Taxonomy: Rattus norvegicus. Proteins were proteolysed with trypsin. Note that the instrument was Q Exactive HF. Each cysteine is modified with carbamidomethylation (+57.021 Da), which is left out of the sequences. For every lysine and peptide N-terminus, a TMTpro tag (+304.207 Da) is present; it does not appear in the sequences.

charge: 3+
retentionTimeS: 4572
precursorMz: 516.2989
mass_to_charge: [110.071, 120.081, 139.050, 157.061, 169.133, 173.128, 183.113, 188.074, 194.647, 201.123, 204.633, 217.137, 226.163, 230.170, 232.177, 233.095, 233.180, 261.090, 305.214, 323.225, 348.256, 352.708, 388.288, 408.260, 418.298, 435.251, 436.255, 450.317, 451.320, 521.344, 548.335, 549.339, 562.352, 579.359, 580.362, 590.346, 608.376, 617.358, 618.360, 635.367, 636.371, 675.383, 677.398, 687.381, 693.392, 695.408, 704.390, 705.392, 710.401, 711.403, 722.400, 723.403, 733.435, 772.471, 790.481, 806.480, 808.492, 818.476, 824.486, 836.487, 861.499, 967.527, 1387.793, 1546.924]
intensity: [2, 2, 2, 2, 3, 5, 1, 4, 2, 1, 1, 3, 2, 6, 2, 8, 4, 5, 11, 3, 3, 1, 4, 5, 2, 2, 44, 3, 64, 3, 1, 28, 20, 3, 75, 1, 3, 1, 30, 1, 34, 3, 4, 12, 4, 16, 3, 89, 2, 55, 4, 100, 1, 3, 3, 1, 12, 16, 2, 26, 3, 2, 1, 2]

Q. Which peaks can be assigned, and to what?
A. y1 +K at 451.320 | y1^2 at 226.163 | y2 +E at 580.362 | y3 +M at 711.403 | y4 +I at 824.486 | b1 +M at 436.255 | b2 +L at 549.339 | b3 +S at 636.371 | b4 +S at 723.403 | b5 +I at 836.487 | b6 +M at 967.527 | y2-H2O at 562.352 | y3-H2O at 693.392 | y4-H2O at 806.480 | b3-H2O at 618.360 | b4-H2O at 705.392 | b5-H2O at 818.476 | a1 at 408.260 | a2 at 521.344 | a3 at 608.376 | a4 at 695.408 | a5 at 808.492 | int LS-CO at 173.128 | int LS-H2O at 183.113 | int LS at 201.123 | int ME-CO at 233.095 | int ME at 261.090 | tag ion at 305.214

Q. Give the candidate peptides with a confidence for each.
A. MLSSIMEK 99%